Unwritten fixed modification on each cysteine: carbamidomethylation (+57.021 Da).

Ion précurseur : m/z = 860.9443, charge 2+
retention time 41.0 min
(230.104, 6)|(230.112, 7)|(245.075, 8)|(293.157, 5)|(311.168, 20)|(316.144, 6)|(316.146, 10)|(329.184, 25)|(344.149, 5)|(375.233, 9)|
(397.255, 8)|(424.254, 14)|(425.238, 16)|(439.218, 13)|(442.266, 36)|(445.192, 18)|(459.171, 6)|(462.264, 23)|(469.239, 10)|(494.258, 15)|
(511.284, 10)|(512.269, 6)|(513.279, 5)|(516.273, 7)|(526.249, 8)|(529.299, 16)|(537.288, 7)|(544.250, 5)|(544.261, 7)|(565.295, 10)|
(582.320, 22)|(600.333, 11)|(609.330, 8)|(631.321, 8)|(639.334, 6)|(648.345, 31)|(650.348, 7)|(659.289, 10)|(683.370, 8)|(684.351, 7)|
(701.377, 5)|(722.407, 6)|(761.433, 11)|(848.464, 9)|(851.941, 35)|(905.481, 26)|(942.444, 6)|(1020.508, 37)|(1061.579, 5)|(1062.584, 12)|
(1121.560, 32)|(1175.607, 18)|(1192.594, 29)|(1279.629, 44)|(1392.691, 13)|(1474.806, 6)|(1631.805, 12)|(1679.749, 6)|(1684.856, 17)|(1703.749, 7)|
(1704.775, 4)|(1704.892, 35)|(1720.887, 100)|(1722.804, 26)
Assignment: QTVLSATDGSLWSSLR, probability 0.99
Formula: C74H121N21O26; Calculated mass: 1719.8792 Da; Precursor mass error: -3.0 ppm; Matched intensity: 64%; Source protein: NTF2 superfamily protein (CCNA_01267, A0A0H3C7J4); Organism: Caulobacter vibrioides; Observed mass: 1719.874 Da; Residues the ladder does not order: Q1-T2, S14-R16
Interpreted peaks:
1720.887  parent
1279.629  y12
1020.508  y9
442.266  b4
851.941  parent-H2O 2+
1121.560  y10
648.345  y5
1192.594  y11
905.481  y8
329.184  b3
462.264  y4
582.320  b6-H2O
311.168  b3-H2O
425.238  b4-NH3
529.299  b5
424.254  b4-H2O
1392.691  y13
761.433  y6
600.333  b6
511.284  b5-H2O
848.464  y7
375.233  y3
683.370  b7-H2O
631.321  y5-NH3
230.112  b2
684.351  b7-NH3
512.269  b5-NH3
942.444  b10-H2O
701.377  b7
Likely also present: SLDEVDPELLAVYEK (2+), giving y3 439.218, b4 445.192, b5 544.261, b6 659.289, y6 722.407, y9 1061.579

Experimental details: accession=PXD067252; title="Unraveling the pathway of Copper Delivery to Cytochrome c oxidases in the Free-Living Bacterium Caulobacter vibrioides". The material is from Caulobacter vibrioides NA1000. Sample conditions: strain: NA1000; material: whole cells. Digestion was done with trypsin. The instrument in this experiment was timsTOF Pro.